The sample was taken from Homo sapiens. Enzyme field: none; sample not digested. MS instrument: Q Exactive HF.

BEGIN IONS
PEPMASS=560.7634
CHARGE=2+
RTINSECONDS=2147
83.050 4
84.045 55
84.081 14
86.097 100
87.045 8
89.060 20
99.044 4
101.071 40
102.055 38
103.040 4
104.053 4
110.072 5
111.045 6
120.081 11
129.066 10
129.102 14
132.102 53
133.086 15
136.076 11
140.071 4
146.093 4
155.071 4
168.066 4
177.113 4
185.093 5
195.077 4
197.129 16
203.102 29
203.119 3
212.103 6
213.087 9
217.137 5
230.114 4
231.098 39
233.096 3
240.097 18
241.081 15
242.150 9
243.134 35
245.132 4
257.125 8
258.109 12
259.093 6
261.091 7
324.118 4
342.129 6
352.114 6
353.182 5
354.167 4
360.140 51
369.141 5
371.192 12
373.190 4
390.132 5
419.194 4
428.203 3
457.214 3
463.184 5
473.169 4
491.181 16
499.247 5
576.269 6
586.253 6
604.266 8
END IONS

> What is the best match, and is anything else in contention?
* TEEMLQQEL	98%

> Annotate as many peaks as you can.
imm. L/I 86.097 | imm. E-H2O 84.045 | y1 132.102 | b3 360.140 | imm. Q 101.071 | b2 231.098 | imm. E 102.055 | y2-H2O 243.134 | a2 203.102 | internal QE-H2O 240.097 | b4 491.181 | internal EE-H2O 241.081 | internal QE 258.109 | y3-H2O 371.192 | b2-H2O 213.087 | internal LQ 242.150 | b5 604.266 | internal QQ 257.125 | internal EM 261.091 | internal EE 259.093 | b5-H2O 586.253 | b3-H2O 342.129 | a5 576.269 | internal ML-CO 217.137 | y4-H2O 499.247 | internal EEM 390.132 | a4 463.184 | b4-H2O 473.169 | internal QE-CO 230.114 | internal MLQ 373.190 | imm. M 104.053 | internal ML 245.132 | internal EM-CO 233.096